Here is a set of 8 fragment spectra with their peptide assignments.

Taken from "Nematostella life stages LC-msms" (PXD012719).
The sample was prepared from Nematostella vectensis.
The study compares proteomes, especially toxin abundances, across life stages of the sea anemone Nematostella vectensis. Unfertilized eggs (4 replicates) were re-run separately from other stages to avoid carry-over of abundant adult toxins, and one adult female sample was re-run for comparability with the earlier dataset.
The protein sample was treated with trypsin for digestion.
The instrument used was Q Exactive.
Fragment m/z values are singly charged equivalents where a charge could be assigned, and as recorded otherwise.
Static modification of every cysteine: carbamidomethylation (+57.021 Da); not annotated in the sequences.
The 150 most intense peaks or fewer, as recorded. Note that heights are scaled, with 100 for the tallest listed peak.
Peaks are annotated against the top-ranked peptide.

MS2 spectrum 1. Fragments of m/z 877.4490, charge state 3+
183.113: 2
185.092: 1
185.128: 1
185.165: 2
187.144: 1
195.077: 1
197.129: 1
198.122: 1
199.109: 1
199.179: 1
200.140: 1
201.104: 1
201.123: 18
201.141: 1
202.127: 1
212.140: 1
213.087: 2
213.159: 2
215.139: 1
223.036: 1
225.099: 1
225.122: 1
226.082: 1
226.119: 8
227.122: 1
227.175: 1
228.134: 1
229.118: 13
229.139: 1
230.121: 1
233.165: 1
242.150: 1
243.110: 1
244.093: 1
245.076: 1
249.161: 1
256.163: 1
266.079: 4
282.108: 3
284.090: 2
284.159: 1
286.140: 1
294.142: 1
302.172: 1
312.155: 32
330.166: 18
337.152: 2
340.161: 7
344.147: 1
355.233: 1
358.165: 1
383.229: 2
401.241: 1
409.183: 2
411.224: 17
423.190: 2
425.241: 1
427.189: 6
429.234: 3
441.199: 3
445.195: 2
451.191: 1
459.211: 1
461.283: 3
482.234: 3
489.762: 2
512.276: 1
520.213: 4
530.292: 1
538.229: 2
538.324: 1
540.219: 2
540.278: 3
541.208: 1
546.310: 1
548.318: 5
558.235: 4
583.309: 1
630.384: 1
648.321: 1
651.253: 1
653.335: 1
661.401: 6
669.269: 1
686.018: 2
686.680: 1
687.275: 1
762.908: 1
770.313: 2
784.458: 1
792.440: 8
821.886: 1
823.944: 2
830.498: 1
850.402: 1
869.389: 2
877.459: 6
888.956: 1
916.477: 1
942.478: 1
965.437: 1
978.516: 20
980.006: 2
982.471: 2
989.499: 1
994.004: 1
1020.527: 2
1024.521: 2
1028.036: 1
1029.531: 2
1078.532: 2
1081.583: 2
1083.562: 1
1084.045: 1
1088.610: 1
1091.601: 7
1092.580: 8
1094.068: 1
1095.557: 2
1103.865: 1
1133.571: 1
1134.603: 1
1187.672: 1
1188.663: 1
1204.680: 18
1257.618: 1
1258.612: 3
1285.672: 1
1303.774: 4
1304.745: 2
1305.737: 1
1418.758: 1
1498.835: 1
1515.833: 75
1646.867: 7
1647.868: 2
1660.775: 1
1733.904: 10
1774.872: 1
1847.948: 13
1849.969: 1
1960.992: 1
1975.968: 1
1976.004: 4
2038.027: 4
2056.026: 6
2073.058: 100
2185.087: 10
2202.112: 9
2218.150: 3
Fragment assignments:
- 461.283: y4
- 548.318: y5 +S
- 661.401: y6 +L
- 792.440: y7 +M
- 978.516: y8 +W
- 489.762: y8++
- 1091.601: y9 +I
- 546.310: y9++
- 1204.680: y10 +I
- 1515.833: y13 +PDV
- 1646.867: y14 +M
- 823.944: y14++
- 1733.904: y15 +S
- 1847.948: y16 +N
- 1976.004: y17 +Q
- 2073.058: y18 +P
- 2202.112: y19 +E
- 229.118: b2 +DL
- 330.166: b3 +T
- 429.234: b4 +V
- 1187.672: y10-NH3
- 2056.026: y18-NH3
- 1028.036: y18-H2O++
- 2185.087: y19-NH3
- 312.155: b3-H2O
- 411.224: b4-H2O
- 201.123: a2
- 302.172: a3
- 401.241: a4
- 185.092: PD-CO internal
- 185.165: VI-CO internal
- 187.144: LT-CO internal
- 197.129: LT-H2O internal
- 198.122: PQ-CO internal
- 199.179: II-CO internal
- 213.087: PD internal
- 213.159: VI internal
- 215.139: LT internal
- 226.119: PQ internal
- 227.175: II internal
- 243.110: QN internal
- 340.161: PQN internal
- 425.241: PDVI internal
- 538.324: PDVII internal
- 558.235: PQNSM internal
- 202.127: a2 iso1
- 227.122: PQ internal iso1
- 230.121: b2 iso1
- 1647.868: y14 iso1
Assignment: DLTVEPQNSMPDVIIWMLSGTKR 0.99
Monoisotopic mass: 2629.3244 Da | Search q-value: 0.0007 | Precursor neutral mass: 2629.325 Da

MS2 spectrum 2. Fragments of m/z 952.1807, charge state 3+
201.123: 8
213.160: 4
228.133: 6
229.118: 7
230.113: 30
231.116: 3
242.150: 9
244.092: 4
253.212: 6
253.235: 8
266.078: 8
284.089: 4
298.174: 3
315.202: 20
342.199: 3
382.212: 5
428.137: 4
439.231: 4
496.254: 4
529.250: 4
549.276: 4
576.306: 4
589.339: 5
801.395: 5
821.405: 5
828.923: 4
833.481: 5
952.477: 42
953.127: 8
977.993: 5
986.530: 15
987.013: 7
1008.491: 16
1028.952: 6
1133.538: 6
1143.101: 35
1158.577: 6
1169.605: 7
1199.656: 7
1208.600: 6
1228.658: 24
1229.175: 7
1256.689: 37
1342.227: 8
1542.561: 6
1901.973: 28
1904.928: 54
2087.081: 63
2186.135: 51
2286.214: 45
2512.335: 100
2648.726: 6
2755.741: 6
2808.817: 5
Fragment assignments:
- 986.530: y16++
- 2087.081: y17 +D
- 2186.135: y18 +V
- 1143.101: y19++ +V
- 1199.656: y20++ +I
- 2512.335: y22 +GG
- 1256.689: y22++
- 230.113: b3 +TAG
- 382.212: b5-H2O
- 439.231: b6-H2O
- 213.160: IV internal
- 228.133: GIG internal
- 242.150: AGI internal
- 231.116: b3 iso1
Assignment: TAGIGGIVVDFCPLRLPTQWVNDVVK 0.90
Monoisotopic mass: 2853.5211 Da | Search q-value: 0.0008 | Precursor neutral mass: 2853.520 Da

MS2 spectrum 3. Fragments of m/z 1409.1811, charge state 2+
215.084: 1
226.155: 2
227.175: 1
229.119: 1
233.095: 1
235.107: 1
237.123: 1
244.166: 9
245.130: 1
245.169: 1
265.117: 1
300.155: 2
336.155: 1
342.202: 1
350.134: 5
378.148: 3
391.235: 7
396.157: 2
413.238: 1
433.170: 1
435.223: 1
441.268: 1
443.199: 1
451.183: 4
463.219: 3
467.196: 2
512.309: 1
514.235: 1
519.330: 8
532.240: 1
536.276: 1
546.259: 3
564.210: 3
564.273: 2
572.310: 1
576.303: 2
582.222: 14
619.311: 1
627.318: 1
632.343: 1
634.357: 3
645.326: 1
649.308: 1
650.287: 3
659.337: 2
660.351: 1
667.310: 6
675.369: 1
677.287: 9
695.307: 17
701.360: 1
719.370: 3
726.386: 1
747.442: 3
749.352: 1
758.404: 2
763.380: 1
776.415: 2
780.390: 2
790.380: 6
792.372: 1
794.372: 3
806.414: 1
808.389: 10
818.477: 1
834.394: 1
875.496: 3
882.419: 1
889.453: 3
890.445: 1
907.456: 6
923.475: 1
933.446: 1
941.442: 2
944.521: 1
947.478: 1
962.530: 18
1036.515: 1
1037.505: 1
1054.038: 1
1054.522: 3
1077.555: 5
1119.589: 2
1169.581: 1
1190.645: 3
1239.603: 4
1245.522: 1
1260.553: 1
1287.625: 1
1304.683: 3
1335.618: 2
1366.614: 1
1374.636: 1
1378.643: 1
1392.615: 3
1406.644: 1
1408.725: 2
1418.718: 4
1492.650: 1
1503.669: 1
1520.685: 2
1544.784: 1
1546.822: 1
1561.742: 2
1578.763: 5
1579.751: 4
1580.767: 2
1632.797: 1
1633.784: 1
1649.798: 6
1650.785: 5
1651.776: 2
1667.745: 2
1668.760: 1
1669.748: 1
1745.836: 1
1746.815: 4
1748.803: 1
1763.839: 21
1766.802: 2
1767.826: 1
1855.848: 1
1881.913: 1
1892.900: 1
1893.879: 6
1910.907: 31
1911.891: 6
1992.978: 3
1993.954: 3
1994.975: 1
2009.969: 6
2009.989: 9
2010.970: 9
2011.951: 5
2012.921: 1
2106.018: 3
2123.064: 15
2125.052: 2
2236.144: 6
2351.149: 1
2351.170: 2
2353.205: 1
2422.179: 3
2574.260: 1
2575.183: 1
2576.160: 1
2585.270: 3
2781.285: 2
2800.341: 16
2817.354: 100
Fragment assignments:
- 244.166: y2 +PK
- 391.235: y3 +F
- 519.330: y4 +K
- 634.357: y5 +D
- 747.442: y6 +L
- 818.477: y7 +A
- 875.496: y8 +G
- 962.530: y9 +S
- 1077.555: y10 +D
- 1190.645: y11 +L
- 1304.683: y12 +N
- 1418.718: y13 +N
- 1578.763: y14 +C
- 1649.798: y15 +A
- 1763.839: y16 +N
- 882.419: y16++
- 1910.907: y17 +F
- 2009.969: y18 +V
- 2123.064: y19 +I
- 2236.144: y20 +I
- 2351.170: y21 +D
- 2422.179: y22 +A
- 2585.270: y23 +Y
- 233.095: b2 +MT
- 396.157: b3 +Y
- 467.196: b4 +A
- 582.222: b5 +D
- 695.307: b6 +I
- 808.389: b7 +I
- 907.456: b8 +V
- 1054.522: b9 +F
- 1239.603: b11 +NA
- 1855.848: b16
- 226.155: y2-H2O
- 944.521: y9-H2O
- 701.360: y13-NH3++
- 1561.742: y14-NH3
- 1745.836: y16-H2O
- 1746.815: y16-NH3
- 1892.900: y17-H2O
- 1893.879: y17-NH3
- 2106.018: y19-NH3
- 215.084: b2-H2O
- 378.148: b3-H2O
- 564.210: b5-H2O
- 677.287: b6-H2O
- 790.380: b7-H2O
- 889.453: b8-H2O
- 1036.515: b9-H2O
- 667.310: a6
- 2817.354: precursor
- 227.175: II internal
- 229.119: DI internal
- 235.107: YA internal
- 237.123: TY-CO internal
- 245.130: FP internal
- 265.117: TY internal
- 300.155: ADI internal
- 336.155: TYA internal
- 342.202: DII internal
- 350.134: YAD internal
- 413.238: ADII internal
- 441.268: DIIV internal
- 451.183: TYAD internal
- 463.219: YADI internal
- 245.169: y2 iso1
- 2010.970: y18 iso1
Assignment: MTYADIIVFNACNNLDSGALDKFPK 0.99
Monoisotopic mass: 2816.3513 Da | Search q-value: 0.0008 | Precursor neutral mass: 2816.348 Da

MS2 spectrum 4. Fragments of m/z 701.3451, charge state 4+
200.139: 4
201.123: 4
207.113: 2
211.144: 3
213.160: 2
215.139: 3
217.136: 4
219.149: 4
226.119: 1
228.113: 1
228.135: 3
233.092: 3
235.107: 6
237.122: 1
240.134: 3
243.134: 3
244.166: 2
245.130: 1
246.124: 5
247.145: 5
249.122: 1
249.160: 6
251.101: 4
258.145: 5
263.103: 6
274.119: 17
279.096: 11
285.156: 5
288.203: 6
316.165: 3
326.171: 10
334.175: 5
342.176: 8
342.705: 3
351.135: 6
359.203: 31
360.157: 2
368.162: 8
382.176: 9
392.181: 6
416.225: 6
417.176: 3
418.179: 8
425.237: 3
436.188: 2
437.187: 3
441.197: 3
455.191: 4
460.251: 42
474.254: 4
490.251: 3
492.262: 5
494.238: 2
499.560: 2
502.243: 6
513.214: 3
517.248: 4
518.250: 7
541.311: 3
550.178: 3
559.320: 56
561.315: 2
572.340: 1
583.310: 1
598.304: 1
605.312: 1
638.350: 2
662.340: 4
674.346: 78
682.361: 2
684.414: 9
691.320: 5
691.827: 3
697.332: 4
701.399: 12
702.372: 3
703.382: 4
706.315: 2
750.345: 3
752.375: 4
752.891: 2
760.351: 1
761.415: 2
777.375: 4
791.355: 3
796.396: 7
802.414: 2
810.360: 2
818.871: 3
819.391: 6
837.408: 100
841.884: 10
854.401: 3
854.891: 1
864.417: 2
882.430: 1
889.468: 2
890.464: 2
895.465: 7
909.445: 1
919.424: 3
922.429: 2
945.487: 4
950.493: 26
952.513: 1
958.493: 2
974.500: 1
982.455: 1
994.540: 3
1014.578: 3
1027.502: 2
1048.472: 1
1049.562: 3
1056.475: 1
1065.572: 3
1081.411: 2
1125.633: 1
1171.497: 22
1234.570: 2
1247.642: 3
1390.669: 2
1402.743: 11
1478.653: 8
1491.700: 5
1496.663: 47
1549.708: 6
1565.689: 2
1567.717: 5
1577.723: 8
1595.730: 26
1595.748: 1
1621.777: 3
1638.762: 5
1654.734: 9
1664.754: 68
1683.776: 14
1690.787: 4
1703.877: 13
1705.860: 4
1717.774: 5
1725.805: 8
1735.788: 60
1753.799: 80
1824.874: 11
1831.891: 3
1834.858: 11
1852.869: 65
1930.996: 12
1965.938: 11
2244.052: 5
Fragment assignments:
- 359.203: y3 +PSR
- 460.251: y4 +T
- 559.320: y5 +V
- 674.346: y6 +D
- 837.408: y7 +Y
- 950.493: y8 +I
- 1049.562: y9 +V
- 263.103: b2 +FD
- 550.178: b5 +DGD
- 791.355: b7 +KI
- 1056.475: b9 +QH
- 1171.497: b10 +D
- 691.320: b12++ +PL
- 1496.663: b13 +D
- 499.560: b13+++
- 1595.730: b14 +V
- 841.884: b15++ +S
- 1753.799: b16 +A
- 1852.869: b17 +V
- 1965.938: b18 +I
- 2244.052: b20 +YD
- 342.176: y3-NH3
- 541.311: y5-H2O
- 819.391: y7-H2O
- 1478.653: b13-H2O
- 1577.723: b14-H2O
- 1664.754: b15-H2O
- 1735.788: b16-H2O
- 1834.858: b17-H2O
- 235.107: a2
- 1725.805: a16
- 1824.874: a17
- 201.123: VT internal
- 211.144: PL internal
- 213.160: VI internal
- 240.134: VSA-H2O internal
- 251.101: YD-CO internal
- 258.145: VSA internal
- 279.096: YD internal
- 326.171: DPL internal
- 392.181: IYD internal
- 425.237: PLDV internal
- 441.197: DPLD internal
- 494.238: IQHD internal
- 583.310: PLDVSA internal
- 691.827: b12++ iso1
Assignment: FDDGDKIQHDPLDVSAVIYDVTPSR 0.99
Monoisotopic mass: 2801.3508 Da | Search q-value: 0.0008 | Precursor neutral mass: 2801.351 Da

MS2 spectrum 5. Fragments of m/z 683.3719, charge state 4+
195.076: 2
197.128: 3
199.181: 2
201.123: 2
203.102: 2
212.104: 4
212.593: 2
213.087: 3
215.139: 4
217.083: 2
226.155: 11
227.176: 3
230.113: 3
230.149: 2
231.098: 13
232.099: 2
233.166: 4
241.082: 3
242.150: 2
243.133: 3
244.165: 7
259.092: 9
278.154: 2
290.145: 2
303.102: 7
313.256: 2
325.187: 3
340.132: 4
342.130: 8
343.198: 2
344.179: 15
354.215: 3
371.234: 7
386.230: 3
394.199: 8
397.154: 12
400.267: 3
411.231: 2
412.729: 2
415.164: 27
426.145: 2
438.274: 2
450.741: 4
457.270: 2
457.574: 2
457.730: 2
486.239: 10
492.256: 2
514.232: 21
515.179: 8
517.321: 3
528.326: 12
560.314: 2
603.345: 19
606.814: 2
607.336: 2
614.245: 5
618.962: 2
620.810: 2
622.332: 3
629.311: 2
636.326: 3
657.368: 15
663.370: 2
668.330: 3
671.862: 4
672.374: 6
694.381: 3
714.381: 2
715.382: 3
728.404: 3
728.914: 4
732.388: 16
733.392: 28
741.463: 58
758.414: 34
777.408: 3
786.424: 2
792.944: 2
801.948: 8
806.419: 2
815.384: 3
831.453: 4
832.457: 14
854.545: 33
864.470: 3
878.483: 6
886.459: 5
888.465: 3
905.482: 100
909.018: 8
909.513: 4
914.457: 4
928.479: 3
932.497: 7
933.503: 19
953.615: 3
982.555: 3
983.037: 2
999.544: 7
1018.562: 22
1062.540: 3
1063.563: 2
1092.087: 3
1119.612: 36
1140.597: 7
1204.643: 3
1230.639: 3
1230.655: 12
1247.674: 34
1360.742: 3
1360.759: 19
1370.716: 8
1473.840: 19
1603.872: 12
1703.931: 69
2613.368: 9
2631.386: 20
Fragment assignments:
- 244.165: y2 +PK
- 400.267: y3 +R
- 528.326: y4 +Q
- 657.368: y5 +E
- 758.414: y6 +T
- 905.482: y7 +F
- 1018.562: y8 +I
- 1119.612: y9 +T
- 560.314: y9++
- 1247.674: y10 +Q
- 1360.759: y11 +I
- 1473.840: y12 +L
- 801.948: y13++ +E
- 1703.931: y14 +T
- 909.018: y15++ +L
- 982.555: y16++ +F
- 2631.386: y22
- 197.128: b2 +VP
- 914.457: b8
- 457.730: b8++
- 629.311: b11++ +LTE
- 1370.716: b12 +L
- 226.155: y2-H2O
- 888.465: y7-NH3
- 1230.655: y10-NH3
- 672.374: y11-NH3++
- 728.914: y12-NH3++
- 792.944: y13-H2O++
- 2613.368: y22-H2O
- 620.810: b11-NH3++
- 733.392: b13-H2O++
- 886.459: a8
- 199.181: LI-CO internal
- 203.102: TE-CO internal
- 212.104: QT-H2O internal
- 213.087: TE-H2O internal
- 215.139: LT internal
- 227.176: LI internal
- 230.113: QT internal
- 231.098: TE internal
- 242.150: IQ internal
- 243.133: EL internal
- 325.187: IQT-H2O internal
- 343.198: IQT internal
- 344.179: LTE internal
- 354.215: PKQ internal
- 232.099: TE internal iso1
- 909.513: y15++ iso1
Assignment: VPKQGPCFLTELIQTIFTEQRPK 0.99
Monoisotopic mass: 2729.4575 Da | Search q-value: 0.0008 | Precursor neutral mass: 2729.458 Da

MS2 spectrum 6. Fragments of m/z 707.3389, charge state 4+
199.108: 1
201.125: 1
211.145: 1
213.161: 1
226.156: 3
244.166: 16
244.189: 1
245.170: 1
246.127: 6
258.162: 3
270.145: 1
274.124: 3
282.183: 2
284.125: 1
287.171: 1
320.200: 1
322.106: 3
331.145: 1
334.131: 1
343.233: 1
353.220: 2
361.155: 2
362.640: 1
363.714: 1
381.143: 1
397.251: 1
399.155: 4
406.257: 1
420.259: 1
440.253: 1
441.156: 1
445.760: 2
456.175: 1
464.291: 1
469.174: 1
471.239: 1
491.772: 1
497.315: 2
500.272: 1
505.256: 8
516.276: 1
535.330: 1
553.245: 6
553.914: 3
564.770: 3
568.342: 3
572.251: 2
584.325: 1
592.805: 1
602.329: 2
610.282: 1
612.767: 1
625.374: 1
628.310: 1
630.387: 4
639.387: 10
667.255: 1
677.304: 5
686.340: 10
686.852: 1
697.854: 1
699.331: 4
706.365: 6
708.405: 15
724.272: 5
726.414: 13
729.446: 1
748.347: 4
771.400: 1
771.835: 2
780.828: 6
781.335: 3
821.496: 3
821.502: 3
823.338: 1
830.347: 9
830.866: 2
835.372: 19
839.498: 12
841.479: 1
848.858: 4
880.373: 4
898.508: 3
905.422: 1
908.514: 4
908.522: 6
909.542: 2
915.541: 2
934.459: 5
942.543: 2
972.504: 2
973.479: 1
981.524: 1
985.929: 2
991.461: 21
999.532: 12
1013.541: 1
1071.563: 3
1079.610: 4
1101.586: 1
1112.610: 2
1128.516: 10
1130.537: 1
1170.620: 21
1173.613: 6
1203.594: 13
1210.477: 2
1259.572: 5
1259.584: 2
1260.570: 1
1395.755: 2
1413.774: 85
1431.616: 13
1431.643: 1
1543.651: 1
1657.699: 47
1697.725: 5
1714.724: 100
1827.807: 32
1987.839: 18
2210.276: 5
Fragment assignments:
- 505.256: y4
- 677.304: y6 +GD
- 748.347: y7 +A
- 835.372: y8 +S
- 934.459: y9 +V
- 991.461: y10 +G
- 1128.516: y11 +H
- 564.770: y11++
- 1259.572: y12 +M
- 1431.616: y14 +GD
- 780.828: y15++ +E
- 1657.699: y16 +P
- 553.245: y16+++
- 1714.724: y17 +G
- 572.251: y17+++
- 1827.807: y18 +I
- 1987.839: y19 +C
- 287.171: b3 +TGK
- 497.315: b5 +PI
- 568.342: b6 +A
- 639.387: b7 +A
- 320.200: b7++
- 726.414: b8 +S
- 363.714: b8++
- 839.498: b9 +L
- 420.259: b9++
- 999.532: b10 +C
- 500.272: b10++
- 1112.610: b11 +I
- 1395.755: b14 +GPE
- 1543.651: y15-NH3
- 771.835: y15-H2O++
- 1697.725: y17-NH3
- 848.858: y17-H2O++
- 905.422: y18-H2O++
- 985.929: y19-NH3++
- 270.145: b3-NH3
- 821.496: b9-H2O
- 981.524: b10-H2O
- 201.125: SL internal
- 211.145: PI internal
- 226.156: KP internal
- 246.127: LC-CO internal
- 274.124: LC internal
- 282.183: PIA internal
- 284.125: GPE internal
- 331.145: CIG internal
- 353.220: PIAA internal
- 361.155: SLC internal
- 399.155: PEGD internal
- 440.253: PIAAS internal
- 441.156: GDMH internal
- 667.255: PEGDMH internal
- 781.335: y15++ iso1
- 1260.570: y12 iso1
Assignment: TGKPIAASLCIGPEGDMHGVSAGDCAVR 0.99
Monoisotopic mass: 2825.3259 Da | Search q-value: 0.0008 | Precursor neutral mass: 2825.326 Da

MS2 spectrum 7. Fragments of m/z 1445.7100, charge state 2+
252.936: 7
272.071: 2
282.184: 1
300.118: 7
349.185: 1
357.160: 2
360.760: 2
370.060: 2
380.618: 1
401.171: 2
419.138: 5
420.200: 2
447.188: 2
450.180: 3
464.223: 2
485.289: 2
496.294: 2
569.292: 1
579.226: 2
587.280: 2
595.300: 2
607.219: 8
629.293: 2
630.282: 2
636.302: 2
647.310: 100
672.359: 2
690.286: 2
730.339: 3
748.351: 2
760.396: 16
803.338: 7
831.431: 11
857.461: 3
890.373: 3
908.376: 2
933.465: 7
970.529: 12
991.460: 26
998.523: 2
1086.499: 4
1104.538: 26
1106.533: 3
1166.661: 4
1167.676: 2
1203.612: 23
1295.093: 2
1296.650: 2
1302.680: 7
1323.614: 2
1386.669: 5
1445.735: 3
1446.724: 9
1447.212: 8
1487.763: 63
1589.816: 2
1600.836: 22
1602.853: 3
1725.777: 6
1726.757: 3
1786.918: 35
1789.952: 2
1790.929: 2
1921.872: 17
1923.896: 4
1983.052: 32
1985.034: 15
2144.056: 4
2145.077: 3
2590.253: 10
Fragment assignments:
- 349.185: y3 +SSR
- 647.310: y6 +PSN
- 760.396: y7 +L
- 831.431: y8 +A
- 991.460: y9 +C
- 1104.538: y10 +L
- 1203.612: y11 +V
- 1302.680: y12 +V
- 1487.763: y14 +GQ
- 1600.836: y15 +L
- 1786.918: y16 +W
- 1983.052: y18 +PV
- 748.351: b7
- 908.376: b8 +C
- 629.293: y6-H2O
- 630.282: y6-NH3
- 730.339: b7-H2O
- 890.373: b8-H2O
- 1086.499: b10-H2O
- 282.184: ALP internal
- 300.118: PSD internal
- 357.160: CPV internal
- 447.188: PSDF internal
- 496.294: PVWL internal
- 607.219: PSDFC internal
Assignment: SLTPSDFCPVWLGQVVLCALPSNSSR 0.90
Monoisotopic mass: 2889.4153 Da | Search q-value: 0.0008 | Precursor neutral mass: 2889.405 Da

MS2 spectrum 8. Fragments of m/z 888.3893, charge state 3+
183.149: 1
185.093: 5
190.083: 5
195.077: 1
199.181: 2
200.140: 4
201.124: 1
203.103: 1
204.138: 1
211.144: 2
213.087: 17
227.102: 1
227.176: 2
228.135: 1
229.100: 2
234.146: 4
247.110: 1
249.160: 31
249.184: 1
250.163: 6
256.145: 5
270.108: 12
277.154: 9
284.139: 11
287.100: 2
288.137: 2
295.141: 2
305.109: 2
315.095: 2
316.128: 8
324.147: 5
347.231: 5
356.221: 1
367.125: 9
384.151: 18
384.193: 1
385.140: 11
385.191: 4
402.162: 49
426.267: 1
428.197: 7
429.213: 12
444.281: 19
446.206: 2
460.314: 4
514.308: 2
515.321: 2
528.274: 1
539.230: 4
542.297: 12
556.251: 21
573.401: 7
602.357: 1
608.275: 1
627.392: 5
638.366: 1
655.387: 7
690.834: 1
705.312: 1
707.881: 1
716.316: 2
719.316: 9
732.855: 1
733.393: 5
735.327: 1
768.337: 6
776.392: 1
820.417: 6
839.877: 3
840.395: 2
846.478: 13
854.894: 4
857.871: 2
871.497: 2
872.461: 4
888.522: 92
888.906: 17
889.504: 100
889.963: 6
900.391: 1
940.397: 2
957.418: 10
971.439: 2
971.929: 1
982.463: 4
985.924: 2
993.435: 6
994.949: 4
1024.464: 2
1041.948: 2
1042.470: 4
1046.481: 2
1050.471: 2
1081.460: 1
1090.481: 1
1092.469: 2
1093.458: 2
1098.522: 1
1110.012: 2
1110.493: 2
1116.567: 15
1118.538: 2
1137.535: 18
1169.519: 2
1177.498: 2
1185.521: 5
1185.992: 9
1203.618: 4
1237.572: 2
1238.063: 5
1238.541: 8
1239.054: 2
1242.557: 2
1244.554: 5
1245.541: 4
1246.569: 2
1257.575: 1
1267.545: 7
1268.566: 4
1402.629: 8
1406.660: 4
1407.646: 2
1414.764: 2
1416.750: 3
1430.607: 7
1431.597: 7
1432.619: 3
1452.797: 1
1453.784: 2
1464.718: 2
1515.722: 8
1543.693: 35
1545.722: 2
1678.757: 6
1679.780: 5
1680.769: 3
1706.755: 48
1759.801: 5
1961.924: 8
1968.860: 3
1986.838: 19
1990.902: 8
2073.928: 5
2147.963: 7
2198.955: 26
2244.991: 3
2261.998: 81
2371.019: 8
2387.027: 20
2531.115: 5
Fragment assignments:
- 190.083: y2 +GN
- 305.109: y3 +D
- 402.162: y4 +P
- 957.418: y9
- 2387.027: y20
- 277.154: b2 +YL
- 1238.541: b9
- 1543.693: b12 +PAH
- 1706.755: b13 +Y
- 2147.963: b17
- 2261.998: b18 +N
- 2531.115: b21 +PDG
- 287.100: y3-H2O
- 384.151: y4-H2O
- 385.140: y4-NH3
- 1041.948: y18-NH3++
- 1092.469: y19-NH3++
- 2073.928: b16-NH3
- 2244.991: b18-NH3
- 249.160: a2
- 1678.757: a13
- 185.093: PD-CO internal
- 213.087: PD internal
- 256.145: PW-CO internal
- 270.108: PDG internal
- 284.139: PW internal
- 288.137: WT internal
- 556.251: PWTGN internal
- 250.163: a2 iso1
Assignment: YLWTCTRPCPAHYPWTGNPDGN 0.90
Monoisotopic mass: 2662.1482 Da | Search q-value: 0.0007 | Precursor neutral mass: 2662.146 Da